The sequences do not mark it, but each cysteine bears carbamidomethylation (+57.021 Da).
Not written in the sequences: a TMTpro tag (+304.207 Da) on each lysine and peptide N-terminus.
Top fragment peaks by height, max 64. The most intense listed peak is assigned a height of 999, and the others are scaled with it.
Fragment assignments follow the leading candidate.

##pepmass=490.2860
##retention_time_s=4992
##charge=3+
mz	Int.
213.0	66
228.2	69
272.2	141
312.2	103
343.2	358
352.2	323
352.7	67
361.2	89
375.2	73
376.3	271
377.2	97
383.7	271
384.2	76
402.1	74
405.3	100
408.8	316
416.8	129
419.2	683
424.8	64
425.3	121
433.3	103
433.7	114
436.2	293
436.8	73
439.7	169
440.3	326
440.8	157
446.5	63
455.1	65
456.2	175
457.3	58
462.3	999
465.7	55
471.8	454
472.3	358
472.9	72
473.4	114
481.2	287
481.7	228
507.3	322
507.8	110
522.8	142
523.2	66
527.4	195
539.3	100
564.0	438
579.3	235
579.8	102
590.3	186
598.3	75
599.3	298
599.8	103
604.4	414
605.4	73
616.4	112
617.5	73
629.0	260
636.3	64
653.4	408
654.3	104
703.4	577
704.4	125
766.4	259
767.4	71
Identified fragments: 312.2 [y(3) +VGH]; 425.3 [y(4) +L]; 539.3 [y(5) +N]; 653.4 [y(6) +N]; 766.4 [y(7) +L]; 383.7 [y(7)++]; 433.3 [y(8)++ +V]; 376.3 [b(1) +A]; 604.4 [b(3) +DI]; 703.4 [b(4) +V]; 408.8 [b(5)++ +L]; 465.7 [b(6)++ +N]; 522.8 [b(7)++ +N]; 579.3 [b(8)++ +L]; 629.0 [b(9)++ +V]; 636.3 [y(6)-NH3]; 377.2 [b(1) 13C]; 605.4 [b(3) 13C]; 654.3 [y(6) 13C]; 704.4 [b(4) 13C]; 767.4 [y(7) 13C]
Ranked matches: {"ADIVLNNLVGH": 0.99}
Modified residues: only the fixed ones | Formula: C59[13C]7H110N16[15N]2O19 | Backbone bonds with an ion: 8 of 10 | Protein: UDP-glucose 4-epimerase (KY5_0153c, A0A291Q0G1) | Cleavage: one end was not made by the enzyme | Residues the ladder does not order: D2-I3, G10-H11

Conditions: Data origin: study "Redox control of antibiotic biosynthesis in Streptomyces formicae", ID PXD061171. Species of origin: Streptomyces formicae. Recorded for this sample: material: whole-cell biomass; medium: SFM agar; time: 5 days growth. Proteins were digested with trypsin. The spectra come from Orbitrap Eclipse, and fragmentation was by CID. MS2 resolution: low (0.5 m/z tolerance).